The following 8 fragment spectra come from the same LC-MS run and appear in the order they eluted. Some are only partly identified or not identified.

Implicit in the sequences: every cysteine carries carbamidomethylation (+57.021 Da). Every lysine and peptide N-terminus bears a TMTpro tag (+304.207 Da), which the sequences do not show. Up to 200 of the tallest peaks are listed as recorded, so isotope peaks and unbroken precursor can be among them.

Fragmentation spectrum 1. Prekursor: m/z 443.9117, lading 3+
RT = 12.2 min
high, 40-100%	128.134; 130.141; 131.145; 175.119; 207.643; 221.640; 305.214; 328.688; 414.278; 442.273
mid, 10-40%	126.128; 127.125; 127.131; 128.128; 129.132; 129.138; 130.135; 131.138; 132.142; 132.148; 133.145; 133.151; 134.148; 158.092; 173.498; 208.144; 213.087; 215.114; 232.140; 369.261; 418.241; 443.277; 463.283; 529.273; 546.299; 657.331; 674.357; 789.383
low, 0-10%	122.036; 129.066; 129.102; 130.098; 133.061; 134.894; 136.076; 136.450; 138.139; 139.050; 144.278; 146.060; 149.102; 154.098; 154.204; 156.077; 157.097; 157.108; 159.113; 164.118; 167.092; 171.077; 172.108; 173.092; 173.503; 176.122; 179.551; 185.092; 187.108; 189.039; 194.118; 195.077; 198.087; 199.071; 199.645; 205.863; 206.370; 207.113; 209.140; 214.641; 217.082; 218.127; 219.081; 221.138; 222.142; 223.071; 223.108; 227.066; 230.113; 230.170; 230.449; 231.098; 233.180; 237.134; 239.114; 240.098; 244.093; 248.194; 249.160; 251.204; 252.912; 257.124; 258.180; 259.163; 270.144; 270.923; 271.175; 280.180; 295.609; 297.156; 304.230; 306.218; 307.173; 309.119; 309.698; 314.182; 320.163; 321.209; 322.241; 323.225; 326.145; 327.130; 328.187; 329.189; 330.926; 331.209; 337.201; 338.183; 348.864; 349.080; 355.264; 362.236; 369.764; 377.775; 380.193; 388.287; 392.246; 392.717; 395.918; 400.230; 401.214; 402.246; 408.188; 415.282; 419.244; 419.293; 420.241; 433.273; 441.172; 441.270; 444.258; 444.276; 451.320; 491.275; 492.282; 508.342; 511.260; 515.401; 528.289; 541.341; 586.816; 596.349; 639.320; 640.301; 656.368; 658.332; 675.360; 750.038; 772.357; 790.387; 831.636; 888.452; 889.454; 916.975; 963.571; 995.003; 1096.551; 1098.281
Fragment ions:
ion	m/z
y1	175.119
y2	232.140
y3	331.209
y4	418.241
y5	546.299
y6	674.357
y7	789.383
y8	888.452
b1	442.273
b1(2+)	221.640
b2	541.341
b2(2+)	271.175
b3	656.368
b3(2+)	328.688
b4(2+)	392.717
y1-H2O	157.108
y1-NH3	158.092
y2-NH3	215.114
y3-NH3	314.182
y4-H2O	400.230
y4-NH3	401.214
y5-H2O	528.289
y5-NH3	529.273
y6-NH3	657.331
y7-NH3	772.357
a1	414.278
internal VG-CO	129.102
internal VG	157.097
internal SV-CO	159.113
internal SV	187.108
internal DQ	244.093
internal QQ	257.124
cleaved tag	305.214
tag reporter	126.128
tag reporter	127.125
tag reporter	127.131
tag reporter	128.128
tag reporter	128.134
tag reporter	129.132
tag reporter	129.138
tag reporter	130.135
tag reporter	130.141
tag reporter	131.138
tag reporter	131.145
tag reporter	132.142
tag reporter	132.148
tag reporter	133.145
tag reporter	133.151
tag reporter	134.148
y1 M+1	176.122
b1(2+) M+1	222.142
cleaved tag M+1	306.218
b3(2+) M+1	329.189
a1 M+1	415.282
y4 M+1	419.244
b1 M+1	443.277
b1 M+2	444.276
y6-NH3 M+1	658.332
y6 M+1	675.360
y7 M+1	790.387
y8 M+1	889.454
Call: HVDQQSVGR (confidence 99%)
Mods: only the fixed ones
Error: +0.8 ppm
Matched intensity: 68%
Bond coverage: 8 of 8
Protein's organism: Rattus norvegicus

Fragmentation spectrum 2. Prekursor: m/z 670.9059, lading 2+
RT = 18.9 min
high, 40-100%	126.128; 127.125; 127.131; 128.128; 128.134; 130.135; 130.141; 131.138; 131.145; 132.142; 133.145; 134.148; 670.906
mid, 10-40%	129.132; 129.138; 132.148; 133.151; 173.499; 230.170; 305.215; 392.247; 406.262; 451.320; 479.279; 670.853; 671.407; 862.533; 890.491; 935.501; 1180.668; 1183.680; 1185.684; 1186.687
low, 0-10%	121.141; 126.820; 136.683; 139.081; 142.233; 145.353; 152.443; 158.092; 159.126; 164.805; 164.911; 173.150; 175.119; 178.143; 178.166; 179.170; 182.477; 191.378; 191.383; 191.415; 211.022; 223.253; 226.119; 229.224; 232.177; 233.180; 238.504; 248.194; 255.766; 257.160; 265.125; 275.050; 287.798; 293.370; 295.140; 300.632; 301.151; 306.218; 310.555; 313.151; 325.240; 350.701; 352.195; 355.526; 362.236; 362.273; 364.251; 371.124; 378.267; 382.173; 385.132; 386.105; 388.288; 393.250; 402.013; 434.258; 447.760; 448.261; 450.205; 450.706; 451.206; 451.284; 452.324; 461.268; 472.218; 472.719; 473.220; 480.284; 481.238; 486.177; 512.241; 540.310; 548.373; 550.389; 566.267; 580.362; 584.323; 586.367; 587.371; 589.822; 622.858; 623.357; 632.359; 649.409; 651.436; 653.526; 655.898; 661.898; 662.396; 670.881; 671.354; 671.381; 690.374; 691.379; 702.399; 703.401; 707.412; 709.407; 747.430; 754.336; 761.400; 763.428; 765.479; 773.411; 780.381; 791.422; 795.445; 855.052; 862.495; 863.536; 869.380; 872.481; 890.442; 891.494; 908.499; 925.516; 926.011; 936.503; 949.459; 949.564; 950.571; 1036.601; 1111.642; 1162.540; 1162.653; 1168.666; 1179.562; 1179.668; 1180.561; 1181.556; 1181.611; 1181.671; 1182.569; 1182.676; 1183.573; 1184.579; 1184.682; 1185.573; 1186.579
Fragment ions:
ion	m/z
y1	451.320
y2	550.389
y3	651.436
y4	765.479
y5	862.533
y6	949.564
b1	392.247
b2	479.279
b4	690.374
b5	791.422
b6	890.491
b2-H2O	461.268
b5-H2O	773.411
b6-H2O	872.481
a1	364.251
a2	451.284
a5	763.428
a6	862.495
prec-H2O(2+)	661.898
prec-NH3(2+)	662.396
prec(2+)	670.906
internal PNT-H2O	295.140
internal PNT	313.151
cleaved tag	305.215
tag reporter	126.128
tag reporter	127.125
tag reporter	127.131
tag reporter	128.128
tag reporter	128.134
tag reporter	129.132
tag reporter	129.138
tag reporter	130.135
tag reporter	130.141
tag reporter	131.138
tag reporter	131.145
tag reporter	132.142
tag reporter	132.148
tag reporter	133.145
tag reporter	133.151
tag reporter	134.148
cleaved tag M+1	306.218
b1 M+1	393.250
y1 M+1	452.324
b2 M+1	480.284
prec(2+) M+1	671.407
b4 M+1	691.379
y5 M+1	863.536
b6 M+1	891.494
y6 M+1	950.571
Call: SSPNTVK (confidence 95%)
Mods: only the fixed ones
Error: +1.2 ppm
Matched intensity: 72%
Bond coverage: 6 of 6
Protein's organism: Rattus norvegicus

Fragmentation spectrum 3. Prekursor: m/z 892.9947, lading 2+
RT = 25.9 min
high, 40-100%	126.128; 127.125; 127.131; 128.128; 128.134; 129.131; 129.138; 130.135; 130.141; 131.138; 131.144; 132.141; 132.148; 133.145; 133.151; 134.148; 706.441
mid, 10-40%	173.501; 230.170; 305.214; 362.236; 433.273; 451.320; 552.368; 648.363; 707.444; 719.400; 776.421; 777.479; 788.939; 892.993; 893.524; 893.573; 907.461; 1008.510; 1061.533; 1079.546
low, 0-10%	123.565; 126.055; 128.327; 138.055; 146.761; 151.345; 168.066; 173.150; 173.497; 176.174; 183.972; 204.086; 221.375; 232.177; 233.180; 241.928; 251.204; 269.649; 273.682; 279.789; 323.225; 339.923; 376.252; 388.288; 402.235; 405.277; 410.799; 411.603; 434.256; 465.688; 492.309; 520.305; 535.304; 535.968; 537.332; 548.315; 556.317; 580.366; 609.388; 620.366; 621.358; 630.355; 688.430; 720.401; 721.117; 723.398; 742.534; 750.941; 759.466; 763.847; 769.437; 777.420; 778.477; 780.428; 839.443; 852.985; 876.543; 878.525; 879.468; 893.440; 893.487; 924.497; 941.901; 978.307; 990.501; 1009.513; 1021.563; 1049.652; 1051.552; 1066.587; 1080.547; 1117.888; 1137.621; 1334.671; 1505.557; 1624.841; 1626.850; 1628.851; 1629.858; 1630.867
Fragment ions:
ion	m/z
y1	451.320
y2	552.368
y3	609.388
y4	706.441
y5	777.479
y6	878.525
y8	1066.587
y9	1137.621
b1	362.236
b2	433.273
b3	520.305
b4	648.363
b5	719.400
b6	776.421
b7	907.461
b8	1008.510
b9	1079.546
b12	1334.671
y4-H2O	688.430
y5-H2O	759.466
b4-H2O	630.355
b8-H2O	990.501
b9-H2O	1061.533
a2	405.277
a3	492.309
a4	620.366
a7	879.468
a9	1051.552
prec(2+)	892.993
cleaved tag	305.214
tag reporter	126.128
tag reporter	127.125
tag reporter	127.131
tag reporter	128.128
tag reporter	128.134
tag reporter	129.131
tag reporter	129.138
tag reporter	130.135
tag reporter	130.141
tag reporter	131.138
tag reporter	131.144
tag reporter	132.141
tag reporter	132.148
tag reporter	133.145
tag reporter	133.151
tag reporter	134.148
y4 M+1	707.444
b5 M+1	720.401
b6 M+1	777.420
y5 M+1	778.477
prec(2+) M+1	893.487
b8 M+1	1009.513
b9 M+1	1080.547
Call: GASQAGMTAPGTK (confidence 99%)
Mods: only the fixed ones
Error: +0.0 ppm
Matched intensity: 80%
Bond coverage: 12 of 12
Protein's organism: Rattus norvegicus

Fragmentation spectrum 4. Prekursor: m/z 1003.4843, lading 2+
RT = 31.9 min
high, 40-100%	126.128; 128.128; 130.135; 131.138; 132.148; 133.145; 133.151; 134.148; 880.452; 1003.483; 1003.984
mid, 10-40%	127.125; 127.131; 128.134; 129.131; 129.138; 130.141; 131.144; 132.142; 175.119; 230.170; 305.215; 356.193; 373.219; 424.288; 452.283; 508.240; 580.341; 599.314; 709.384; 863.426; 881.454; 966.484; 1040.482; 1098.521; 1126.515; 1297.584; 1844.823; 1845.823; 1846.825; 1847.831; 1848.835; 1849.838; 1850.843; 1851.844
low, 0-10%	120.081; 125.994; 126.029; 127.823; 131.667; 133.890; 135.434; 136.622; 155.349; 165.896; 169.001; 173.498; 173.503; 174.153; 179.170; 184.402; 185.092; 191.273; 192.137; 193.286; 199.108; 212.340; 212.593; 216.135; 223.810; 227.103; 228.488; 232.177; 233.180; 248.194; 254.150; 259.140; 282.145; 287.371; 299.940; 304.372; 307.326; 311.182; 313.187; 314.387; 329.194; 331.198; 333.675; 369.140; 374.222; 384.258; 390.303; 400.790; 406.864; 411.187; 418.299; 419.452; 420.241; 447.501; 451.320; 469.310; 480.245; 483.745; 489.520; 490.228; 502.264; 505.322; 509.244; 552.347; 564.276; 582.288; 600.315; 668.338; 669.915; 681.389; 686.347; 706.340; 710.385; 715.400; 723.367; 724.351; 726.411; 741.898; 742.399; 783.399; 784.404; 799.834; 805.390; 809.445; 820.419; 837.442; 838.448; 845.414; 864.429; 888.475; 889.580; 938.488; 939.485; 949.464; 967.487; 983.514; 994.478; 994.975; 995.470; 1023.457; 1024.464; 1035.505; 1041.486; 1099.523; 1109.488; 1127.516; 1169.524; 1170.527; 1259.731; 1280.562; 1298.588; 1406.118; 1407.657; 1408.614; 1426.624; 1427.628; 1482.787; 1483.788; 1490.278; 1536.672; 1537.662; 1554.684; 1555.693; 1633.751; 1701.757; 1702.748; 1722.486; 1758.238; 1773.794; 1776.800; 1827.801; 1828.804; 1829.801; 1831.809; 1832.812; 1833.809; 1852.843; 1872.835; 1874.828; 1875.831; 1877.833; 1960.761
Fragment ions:
ion	m/z
y1	175.119
y3	373.219
y4	502.264
y5	599.314
y6	686.347
y7	783.399
y8	880.452
y9	1040.482
y10	1169.524
y11	1297.584
y12	1426.624
y13	1554.684
b1	452.283
b2	580.341
b3	709.384
b4	837.442
b5	966.484
b6	1126.515
b9	1407.657
b11	1633.751
y2-NH3	259.140
y3-NH3	356.193
y5-NH3	582.288
y6-H2O	668.338
y8-NH3	863.426
y9-NH3	1023.457
y11-NH3	1280.562
y12-H2O	1408.614
y13-H2O	1536.672
y13-NH3	1537.662
b4-NH3	820.419
b5-NH3	949.464
b6-NH3	1109.488
a1	424.288
a2	552.347
a3	681.389
a4	809.445
a5	938.488
a6	1098.521
prec-H2O(2+)	994.478
prec-NH3(2+)	994.975
prec(2+)	1003.483
internal PS	185.092
internal PT	199.108
internal PE	227.103
internal PPS	282.145
internal PSPE	411.187
internal PPSPE	508.240
imm(F)	120.081
cleaved tag	305.215
tag reporter	126.128
tag reporter	127.125
tag reporter	127.131
tag reporter	128.128
tag reporter	128.134
tag reporter	129.131
tag reporter	129.138
tag reporter	130.135
tag reporter	130.141
tag reporter	131.138
tag reporter	131.144
tag reporter	132.142
tag reporter	132.148
tag reporter	133.145
tag reporter	133.151
tag reporter	134.148
y3 M+1	374.222
internal PPSPE M+1	509.244
y5 M+1	600.315
b3 M+1	710.385
y7 M+1	784.404
b4 M+1	838.448
y8-NH3 M+1	864.429
y8 M+1	881.454
a5 M+1	939.485
b5 M+1	967.487
prec-NH3(2+) M+1	995.470
prec(2+) M+1	1003.984
y9-NH3 M+1	1024.464
y9 M+1	1041.486
a6 M+1	1099.523
b6 M+1	1127.516
y10 M+1	1170.527
y11 M+1	1298.588
y12 M+1	1427.628
y13 M+1	1555.693
Call: FQEQECPPSPEPTR (confidence 99%)
Mods: only the fixed ones
Error: +0.2 ppm
Matched intensity: 79%
Bond coverage: 12 of 13
Protein's organism: Rattus norvegicus

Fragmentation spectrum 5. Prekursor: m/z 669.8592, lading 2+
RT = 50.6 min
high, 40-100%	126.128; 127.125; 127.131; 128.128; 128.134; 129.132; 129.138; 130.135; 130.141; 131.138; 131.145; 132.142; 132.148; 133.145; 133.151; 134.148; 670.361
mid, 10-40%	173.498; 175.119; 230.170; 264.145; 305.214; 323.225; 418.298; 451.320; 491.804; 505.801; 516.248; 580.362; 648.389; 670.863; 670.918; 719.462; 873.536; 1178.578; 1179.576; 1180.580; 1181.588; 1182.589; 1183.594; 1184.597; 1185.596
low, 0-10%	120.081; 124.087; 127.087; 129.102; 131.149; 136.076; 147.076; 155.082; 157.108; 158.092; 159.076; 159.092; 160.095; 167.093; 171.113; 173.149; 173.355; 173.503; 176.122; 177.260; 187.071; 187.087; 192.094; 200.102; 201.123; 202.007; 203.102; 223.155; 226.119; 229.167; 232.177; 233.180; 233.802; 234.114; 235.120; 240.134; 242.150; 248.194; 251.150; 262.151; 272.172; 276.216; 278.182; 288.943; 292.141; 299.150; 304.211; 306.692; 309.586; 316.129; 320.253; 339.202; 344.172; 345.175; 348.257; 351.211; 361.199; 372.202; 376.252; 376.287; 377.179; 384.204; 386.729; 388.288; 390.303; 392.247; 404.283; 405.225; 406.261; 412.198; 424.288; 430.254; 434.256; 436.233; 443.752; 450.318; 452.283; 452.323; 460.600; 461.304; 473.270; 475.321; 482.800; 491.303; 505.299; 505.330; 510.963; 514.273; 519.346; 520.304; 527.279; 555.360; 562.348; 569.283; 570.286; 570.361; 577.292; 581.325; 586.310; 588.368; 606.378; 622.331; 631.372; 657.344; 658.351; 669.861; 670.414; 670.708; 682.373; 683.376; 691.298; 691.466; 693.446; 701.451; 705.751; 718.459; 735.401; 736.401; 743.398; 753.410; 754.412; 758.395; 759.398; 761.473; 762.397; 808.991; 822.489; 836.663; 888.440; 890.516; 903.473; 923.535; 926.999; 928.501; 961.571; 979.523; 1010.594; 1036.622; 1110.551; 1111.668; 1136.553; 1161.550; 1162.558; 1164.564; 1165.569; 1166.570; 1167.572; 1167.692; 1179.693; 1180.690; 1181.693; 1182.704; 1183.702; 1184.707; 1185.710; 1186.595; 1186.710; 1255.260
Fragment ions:
ion	m/z
y1	175.119
y2	361.199
y5	586.310
y6	657.344
y7	758.395
b1	452.283
b2	581.325
b3	682.373
b4	753.410
y1-H2O	157.108
y1-NH3	158.092
y2-NH3	344.172
y5-NH3	569.283
b4-H2O	735.401
a1	424.288
prec(2+)	669.861
imm(F)	120.081
imm(W)	159.092
cleaved tag	305.214
tag reporter	126.128
tag reporter	127.125
tag reporter	127.131
tag reporter	128.128
tag reporter	128.134
tag reporter	129.132
tag reporter	129.138
tag reporter	130.135
tag reporter	130.141
tag reporter	131.138
tag reporter	131.145
tag reporter	131.149
tag reporter	132.142
tag reporter	132.148
tag reporter	133.145
tag reporter	133.151
tag reporter	134.148
imm(W) M+1	160.095
y1 M+1	176.122
b3 M+1	683.376
b4 M+1	754.412
Call: FETAPGAWR (confidence 55%)

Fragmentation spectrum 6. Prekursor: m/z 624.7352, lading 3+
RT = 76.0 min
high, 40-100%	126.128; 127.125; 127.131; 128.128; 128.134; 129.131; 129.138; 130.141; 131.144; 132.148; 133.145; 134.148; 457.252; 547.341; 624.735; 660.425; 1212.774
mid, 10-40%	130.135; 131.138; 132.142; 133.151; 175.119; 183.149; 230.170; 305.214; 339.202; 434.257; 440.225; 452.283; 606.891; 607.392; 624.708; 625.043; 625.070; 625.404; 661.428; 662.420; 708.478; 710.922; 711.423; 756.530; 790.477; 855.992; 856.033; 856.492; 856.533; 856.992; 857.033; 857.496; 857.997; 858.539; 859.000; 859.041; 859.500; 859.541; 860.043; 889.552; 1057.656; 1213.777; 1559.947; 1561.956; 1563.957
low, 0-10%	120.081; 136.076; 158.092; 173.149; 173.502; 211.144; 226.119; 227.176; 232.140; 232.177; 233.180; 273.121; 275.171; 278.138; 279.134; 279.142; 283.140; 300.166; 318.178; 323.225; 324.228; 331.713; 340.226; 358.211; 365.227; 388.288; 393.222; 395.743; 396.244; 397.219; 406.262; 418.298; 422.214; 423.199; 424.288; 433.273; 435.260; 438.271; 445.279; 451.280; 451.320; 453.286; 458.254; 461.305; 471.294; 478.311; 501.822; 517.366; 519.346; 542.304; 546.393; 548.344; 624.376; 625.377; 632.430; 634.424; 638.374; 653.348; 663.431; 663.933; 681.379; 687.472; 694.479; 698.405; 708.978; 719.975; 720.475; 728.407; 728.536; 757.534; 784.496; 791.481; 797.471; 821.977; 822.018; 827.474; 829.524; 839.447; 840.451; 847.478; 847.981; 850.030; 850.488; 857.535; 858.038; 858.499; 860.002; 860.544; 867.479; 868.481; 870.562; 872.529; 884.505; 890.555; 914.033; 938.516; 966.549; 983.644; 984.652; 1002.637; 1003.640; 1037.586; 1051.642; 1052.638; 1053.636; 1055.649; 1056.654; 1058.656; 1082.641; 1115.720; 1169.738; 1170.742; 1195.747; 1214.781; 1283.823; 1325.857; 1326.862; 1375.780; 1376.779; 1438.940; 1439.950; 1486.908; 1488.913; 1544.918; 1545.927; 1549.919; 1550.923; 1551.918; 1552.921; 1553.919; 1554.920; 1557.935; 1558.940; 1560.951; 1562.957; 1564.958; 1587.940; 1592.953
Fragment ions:
ion	m/z
y1	175.119
y2	232.140
y4	457.252
y5	889.552
y5(2+)	445.279
y6	1002.637
y6(2+)	501.822
y7	1115.720
y8	1212.774
y8(2+)	606.891
y9	1325.857
y10	1438.940
y10(2+)	719.975
b1	434.257
b2	547.341
b3	660.425
b5	870.562
b6	983.644
b7(2+)	708.478
y1-NH3	158.092
y4-NH3	440.225
y5-NH3	872.529
y8-NH3	1195.747
a1	406.262
a2	519.346
a3	632.430
prec(3+)	624.735
internal LP-CO	183.149
internal LP	211.144
internal PQ	226.119
internal LL	227.176
internal PQG	283.140
internal LLP	324.228
internal IK	546.393
internal PIIK	756.530
cleaved tag	305.214
tag reporter	126.128
tag reporter	127.125
tag reporter	127.131
tag reporter	128.128
tag reporter	128.134
tag reporter	129.131
tag reporter	129.138
tag reporter	130.135
tag reporter	130.141
tag reporter	131.138
tag reporter	131.144
tag reporter	132.142
tag reporter	132.148
tag reporter	133.145
tag reporter	133.151
tag reporter	134.148
b1 M+1	435.260
y4 M+1	458.254
b2 M+1	548.344
y8(2+) M+1	607.392
prec(3+) M+1	625.070
prec(3+) M+2	625.404
b3 M+1	661.428
b7(2+) M+1	708.978
y10(2+) M+1	720.475
internal PIIK M+1	757.534
y5 M+1	890.555
b6 M+1	984.652
y6 M+1	1003.640
y8 M+1	1213.777
y8 M+2	1214.781
y9 M+1	1326.862
y10 M+1	1439.950
Call: ELLPIIKPQGR (confidence 99%)
Mods: only the fixed ones
Error: -0.8 ppm
Matched intensity: 66%
Bond coverage: 9 of 10

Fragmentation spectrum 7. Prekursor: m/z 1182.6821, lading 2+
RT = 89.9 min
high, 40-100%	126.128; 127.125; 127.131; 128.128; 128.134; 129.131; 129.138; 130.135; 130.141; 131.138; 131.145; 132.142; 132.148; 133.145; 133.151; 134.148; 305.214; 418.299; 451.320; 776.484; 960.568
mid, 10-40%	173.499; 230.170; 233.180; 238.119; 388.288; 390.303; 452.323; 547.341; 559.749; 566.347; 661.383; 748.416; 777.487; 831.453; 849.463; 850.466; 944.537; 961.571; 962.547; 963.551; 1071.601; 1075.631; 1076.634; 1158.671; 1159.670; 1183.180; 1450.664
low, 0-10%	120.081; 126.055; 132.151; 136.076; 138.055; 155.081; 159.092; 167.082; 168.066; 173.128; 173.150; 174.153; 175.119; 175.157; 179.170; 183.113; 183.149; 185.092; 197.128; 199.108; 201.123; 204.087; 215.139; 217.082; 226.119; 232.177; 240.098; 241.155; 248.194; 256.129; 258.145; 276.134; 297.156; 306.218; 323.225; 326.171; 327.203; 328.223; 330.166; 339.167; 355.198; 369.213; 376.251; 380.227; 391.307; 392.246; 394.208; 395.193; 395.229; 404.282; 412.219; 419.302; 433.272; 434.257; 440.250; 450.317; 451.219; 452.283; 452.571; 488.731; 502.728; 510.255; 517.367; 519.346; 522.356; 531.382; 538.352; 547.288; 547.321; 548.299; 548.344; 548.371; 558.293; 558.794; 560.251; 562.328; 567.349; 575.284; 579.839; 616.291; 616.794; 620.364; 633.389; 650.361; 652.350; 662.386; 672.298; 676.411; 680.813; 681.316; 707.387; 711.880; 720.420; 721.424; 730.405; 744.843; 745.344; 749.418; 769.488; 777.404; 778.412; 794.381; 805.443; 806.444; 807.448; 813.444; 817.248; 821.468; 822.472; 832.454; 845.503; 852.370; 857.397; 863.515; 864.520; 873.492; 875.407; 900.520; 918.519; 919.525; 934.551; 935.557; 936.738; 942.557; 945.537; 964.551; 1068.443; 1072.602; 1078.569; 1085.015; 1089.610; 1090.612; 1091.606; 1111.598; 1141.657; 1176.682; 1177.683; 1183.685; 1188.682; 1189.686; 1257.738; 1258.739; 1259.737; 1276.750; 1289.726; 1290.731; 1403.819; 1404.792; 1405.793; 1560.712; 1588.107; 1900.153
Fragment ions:
ion	m/z
y1	451.320
y2	566.347
y4	776.484
y5	863.515
y6	960.568
y7	1089.610
y8	1188.682
y9	1289.726
b1	418.299
b2	547.341
b3	661.383
b4	748.416
b5	849.463
b6	962.547
b7	1075.631
b8	1176.682
b10	1404.792
y5-H2O	845.503
y6-H2O	942.557
y7-H2O	1071.601
b4-H2O	730.405
b5-H2O	831.453
b6-H2O	944.537
b8-H2O	1158.671
b9-H2O	1257.738
a1	390.303
a2	519.346
a3	633.389
a4	720.420
a5	821.468
a6	934.551
internal PS-H2O	167.082
internal TV-CO	173.128
internal TV-H2O	183.113
internal PS	185.092
internal TL-H2O	197.128
internal TV	201.123
internal TL	215.139
internal VEP	326.171
internal TLL	328.223
internal TVE	330.166
internal PSPL	395.229
internal PSPLD	510.255
cleaved tag	305.214
tag reporter	126.128
tag reporter	127.125
tag reporter	127.131
tag reporter	128.128
tag reporter	128.134
tag reporter	129.131
tag reporter	129.138
tag reporter	130.135
tag reporter	130.141
tag reporter	131.138
tag reporter	131.145
tag reporter	132.142
tag reporter	132.148
tag reporter	132.151
tag reporter	133.145
tag reporter	133.151
tag reporter	134.148
cleaved tag M+1	306.218
a1 M+1	391.307
b1 M+1	419.302
y1 M+1	452.323
b2 M+1	548.344
y2 M+1	567.349
b3 M+1	662.386
a4 M+1	721.424
b4 M+1	749.418
y4 M+1	777.487
a5 M+1	822.472
b5-H2O M+1	832.454
b5 M+1	850.466
y5 M+1	864.520
a6 M+1	935.557
b6-H2O M+1	945.537
y6 M+1	961.571
b6 M+1	963.551
b6 M+2	964.551
y7-H2O M+1	1072.602
b7 M+1	1076.634
y7 M+1	1090.612
y7 M+2	1091.606
b8-H2O M+1	1159.670
b8 M+1	1177.683
y8 M+1	1189.686
b9-H2O M+1	1258.739
b9-H2O M+2	1259.737
y9 M+1	1290.731
b10 M+1	1405.793
Call: LENSTLLTVEPSPLDK (confidence 99%)
Mods: only the fixed ones
Error: +2.2 ppm
Matched intensity: 82%
Bond coverage: 14 of 15
Protein's organism: Rattus norvegicus

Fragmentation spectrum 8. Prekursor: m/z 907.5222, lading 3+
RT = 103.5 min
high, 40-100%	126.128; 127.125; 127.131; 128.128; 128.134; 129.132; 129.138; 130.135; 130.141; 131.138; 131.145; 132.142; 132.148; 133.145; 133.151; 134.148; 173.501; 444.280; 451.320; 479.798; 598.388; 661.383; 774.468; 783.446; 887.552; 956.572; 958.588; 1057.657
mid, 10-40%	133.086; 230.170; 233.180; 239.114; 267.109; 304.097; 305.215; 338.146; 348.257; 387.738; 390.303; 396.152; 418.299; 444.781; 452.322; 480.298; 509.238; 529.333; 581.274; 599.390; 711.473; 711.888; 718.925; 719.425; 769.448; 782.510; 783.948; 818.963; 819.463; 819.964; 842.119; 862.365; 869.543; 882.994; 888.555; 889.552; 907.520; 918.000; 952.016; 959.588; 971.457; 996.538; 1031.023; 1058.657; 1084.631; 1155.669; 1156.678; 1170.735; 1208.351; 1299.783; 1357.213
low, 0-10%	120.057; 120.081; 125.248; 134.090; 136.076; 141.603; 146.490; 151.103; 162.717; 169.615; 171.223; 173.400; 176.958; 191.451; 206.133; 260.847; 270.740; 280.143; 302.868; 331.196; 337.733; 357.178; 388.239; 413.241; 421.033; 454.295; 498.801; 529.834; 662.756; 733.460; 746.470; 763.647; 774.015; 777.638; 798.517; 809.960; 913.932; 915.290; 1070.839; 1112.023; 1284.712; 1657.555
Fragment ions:
ion	m/z
y1	451.320
y2	598.388
y3	711.473
y4	782.510
y5	869.543
y6	956.572
y7	1084.631
y8	1155.669
y9	1284.712
b1	418.299
b3	661.383
b4	774.468
b5	887.552
b6	958.588
b7	1057.657
b8	1170.735
b9	1299.783
b10(2+)	718.925
b11(2+)	783.446
b12(2+)	818.963
b13(2+)	882.994
b12-H2O(2+)	809.960
b14-NH3(2+)	918.000
b16-H2O(2+)	996.538
a1	390.303
a4	746.470
prec(3+)	907.520
internal EH-CO	239.114
internal EH	267.109
internal HEA	338.146
internal NEI	357.178
internal EHE	396.152
internal AVLE	413.241
internal LEHE	509.238
imm(F)	120.081
cleaved tag	305.215
tag reporter	126.128
tag reporter	127.125
tag reporter	127.131
tag reporter	128.128
tag reporter	128.134
tag reporter	129.132
tag reporter	129.138
tag reporter	130.135
tag reporter	130.141
tag reporter	131.138
tag reporter	131.145
tag reporter	132.142
tag reporter	132.148
tag reporter	133.145
tag reporter	133.151
tag reporter	134.148
y1 M+1	452.322
y2 M+1	599.390
b10(2+) M+1	719.425
b11(2+) M+1	783.948
b12(2+) M+1	819.463
b12(2+) M+2	819.964
b5 M+1	888.555
b5 M+2	889.552
b6 M+1	959.588
b7 M+1	1058.657
y8 M+1	1156.678
Call: INEILAVLEHEAQSSALFK (confidence 99%)
Mods: only the fixed ones
Error: +1.5 ppm
Matched intensity: 74%
Bond coverage: 17 of 18

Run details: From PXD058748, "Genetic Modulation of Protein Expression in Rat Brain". Species of origin: Rattus norvegicus. Recorded for this sample: material: whole brain. The digest was prepared with trypsin. Fragmentation by HCD; spectra measured on Orbitrap Fusion.